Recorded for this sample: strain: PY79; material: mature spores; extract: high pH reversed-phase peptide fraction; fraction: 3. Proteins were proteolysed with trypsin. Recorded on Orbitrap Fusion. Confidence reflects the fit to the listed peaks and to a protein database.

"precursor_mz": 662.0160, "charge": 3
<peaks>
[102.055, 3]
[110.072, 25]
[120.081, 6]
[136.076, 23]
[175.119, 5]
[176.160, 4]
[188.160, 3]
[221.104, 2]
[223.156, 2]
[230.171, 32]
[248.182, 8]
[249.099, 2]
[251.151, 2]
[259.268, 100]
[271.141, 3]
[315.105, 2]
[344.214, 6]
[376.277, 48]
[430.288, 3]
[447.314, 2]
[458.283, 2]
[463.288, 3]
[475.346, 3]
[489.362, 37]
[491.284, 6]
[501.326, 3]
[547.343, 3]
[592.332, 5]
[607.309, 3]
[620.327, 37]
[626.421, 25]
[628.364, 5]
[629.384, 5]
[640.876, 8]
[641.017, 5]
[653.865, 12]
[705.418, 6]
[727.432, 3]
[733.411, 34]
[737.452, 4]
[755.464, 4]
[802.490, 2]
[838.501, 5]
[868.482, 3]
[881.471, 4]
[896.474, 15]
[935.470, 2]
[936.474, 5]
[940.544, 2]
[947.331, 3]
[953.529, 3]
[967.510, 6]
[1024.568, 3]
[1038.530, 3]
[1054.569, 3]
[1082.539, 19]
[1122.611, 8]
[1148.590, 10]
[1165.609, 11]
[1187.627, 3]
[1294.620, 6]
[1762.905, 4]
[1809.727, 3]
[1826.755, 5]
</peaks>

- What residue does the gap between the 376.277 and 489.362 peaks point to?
  Subtraction gives 113.085, which matches the residue mass of leucine or isoleucine (L/I) (113.084).

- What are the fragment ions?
  376.277: y1 +K[TMT6plex] | 489.362: y2 +L | 626.421: y3 +H | 755.464: y4 +E | 344.214: b1 +[TMT6plex]-N | 491.284: b2 +F | 620.327: b3 +E | 733.411: b4 +I | 896.474: b5 +Y | 967.510: b6 +A | 1082.539: b7 +D | 737.452: y4-H2O | 838.501: y5-CH4SO | 953.529: y6-CH4SO | 1024.568: y7-CH4SO | 1187.627: y8-CH4SO | 1294.620: b9-CH4SO | 463.288: a2 | 592.332: a3 | 705.418: a4 | 868.482: a5 | 223.156: internal-HL-CO | 251.151: internal-HL | 102.055: immonium E | 110.072: immonium H | 120.081: immonium F | 136.076: immonium Y | 230.171: intact tag

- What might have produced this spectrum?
  [TMT6plex]-NFEIYADM[Oxidation]EHLK[TMT6plex], probability 99%

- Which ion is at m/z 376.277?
  Assignment for m/z 376.277: y1, i.e. the last residue (K), charge 1+.

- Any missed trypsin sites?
  None were missed.